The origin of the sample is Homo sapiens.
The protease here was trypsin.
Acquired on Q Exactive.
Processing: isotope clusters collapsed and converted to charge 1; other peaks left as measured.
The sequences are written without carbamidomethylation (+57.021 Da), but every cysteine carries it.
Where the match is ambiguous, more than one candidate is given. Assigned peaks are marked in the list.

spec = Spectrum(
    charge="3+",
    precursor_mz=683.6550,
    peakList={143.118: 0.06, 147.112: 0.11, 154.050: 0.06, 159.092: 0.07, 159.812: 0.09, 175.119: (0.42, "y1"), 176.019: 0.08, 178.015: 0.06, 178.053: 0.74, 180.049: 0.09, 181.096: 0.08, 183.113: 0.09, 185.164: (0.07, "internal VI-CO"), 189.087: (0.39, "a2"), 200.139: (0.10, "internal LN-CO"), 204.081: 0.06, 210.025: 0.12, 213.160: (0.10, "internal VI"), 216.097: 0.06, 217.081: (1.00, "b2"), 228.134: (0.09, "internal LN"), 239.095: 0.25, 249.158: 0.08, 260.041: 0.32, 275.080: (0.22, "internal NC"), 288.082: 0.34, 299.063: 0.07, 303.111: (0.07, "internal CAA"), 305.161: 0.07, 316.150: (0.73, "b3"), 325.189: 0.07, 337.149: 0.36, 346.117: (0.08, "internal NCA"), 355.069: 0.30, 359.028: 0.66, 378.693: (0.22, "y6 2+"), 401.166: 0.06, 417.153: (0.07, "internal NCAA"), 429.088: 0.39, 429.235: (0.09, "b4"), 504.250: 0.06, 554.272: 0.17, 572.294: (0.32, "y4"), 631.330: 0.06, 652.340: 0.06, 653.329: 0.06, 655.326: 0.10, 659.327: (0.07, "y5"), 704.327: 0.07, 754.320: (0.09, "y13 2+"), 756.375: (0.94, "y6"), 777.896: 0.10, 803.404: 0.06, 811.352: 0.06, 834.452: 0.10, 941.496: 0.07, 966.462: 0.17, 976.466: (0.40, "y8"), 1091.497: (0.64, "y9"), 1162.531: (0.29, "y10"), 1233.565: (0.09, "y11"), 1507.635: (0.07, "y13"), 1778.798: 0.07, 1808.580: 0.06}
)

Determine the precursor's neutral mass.
2047.943 Da [(m/z − 1.00728) × 3].

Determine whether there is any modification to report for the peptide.
Yes, this peptide has deamidation on N10.

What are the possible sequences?
#1 SEVILNCAAN(+0.98)GYPSPHYR, probability 99%

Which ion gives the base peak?
m/z 217.081 = b2; the first 2 residues (SE), charge 1+.